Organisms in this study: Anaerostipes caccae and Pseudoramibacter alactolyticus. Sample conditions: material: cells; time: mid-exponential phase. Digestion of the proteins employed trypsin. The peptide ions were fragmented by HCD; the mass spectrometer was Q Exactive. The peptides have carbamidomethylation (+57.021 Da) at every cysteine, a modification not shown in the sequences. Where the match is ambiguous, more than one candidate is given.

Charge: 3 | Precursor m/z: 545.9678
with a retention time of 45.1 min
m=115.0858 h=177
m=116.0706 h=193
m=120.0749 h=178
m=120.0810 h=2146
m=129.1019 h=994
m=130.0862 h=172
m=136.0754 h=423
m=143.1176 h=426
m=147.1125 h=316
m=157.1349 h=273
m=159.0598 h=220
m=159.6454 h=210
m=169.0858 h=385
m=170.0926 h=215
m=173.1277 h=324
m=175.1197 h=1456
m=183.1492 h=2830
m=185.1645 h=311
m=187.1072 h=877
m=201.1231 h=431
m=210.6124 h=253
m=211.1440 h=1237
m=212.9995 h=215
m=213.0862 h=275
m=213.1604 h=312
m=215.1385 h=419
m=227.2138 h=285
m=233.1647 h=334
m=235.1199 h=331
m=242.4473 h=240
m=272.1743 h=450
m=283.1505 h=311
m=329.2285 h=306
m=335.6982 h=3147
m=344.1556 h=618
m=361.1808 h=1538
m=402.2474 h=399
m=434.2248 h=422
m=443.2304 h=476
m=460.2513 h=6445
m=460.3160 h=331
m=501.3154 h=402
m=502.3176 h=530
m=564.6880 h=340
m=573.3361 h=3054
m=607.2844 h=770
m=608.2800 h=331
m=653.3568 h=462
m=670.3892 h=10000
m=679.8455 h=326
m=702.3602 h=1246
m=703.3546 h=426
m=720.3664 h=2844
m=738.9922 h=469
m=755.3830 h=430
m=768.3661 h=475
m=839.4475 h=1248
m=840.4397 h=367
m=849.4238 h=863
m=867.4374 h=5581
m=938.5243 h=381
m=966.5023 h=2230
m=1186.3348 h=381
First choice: DVGPHTLFVPIVGER
Conf.: 0.99
Could also be: none found
Chemical formula: C75H118N20O21 | Calculated monoisotopic mass: 1634.8780 Da | Error: +2.2 ppm | Intensity explained: 79% | Bonds covered: 8 of 14 | Measured neutral mass: 1634.882 Da
Ions assigned:
y1+ 175.1197
y3+ 361.1808
y4+ 460.2513
y5+ 573.3361
y6+ 670.3892
y6++ 335.6982
b6+ 607.2844
b7+ 720.3664
b8+ 867.4374
b8++ 434.2248
b9+ 966.5023
y3-NH3+ 344.1556
y4-NH3+ 443.2304
y6-NH3+ 653.3568
b7-H2O+ 702.3602
b8-H2O+ 849.4238
a2+ 187.1072
a8+ 839.4475
internal-PI-CO 183.1492
internal-IV-CO 185.1645
internal-PI 211.1440
internal-IV 213.1604
internal-TL 215.1385
internal-PH 235.1199
immonium F 120.0810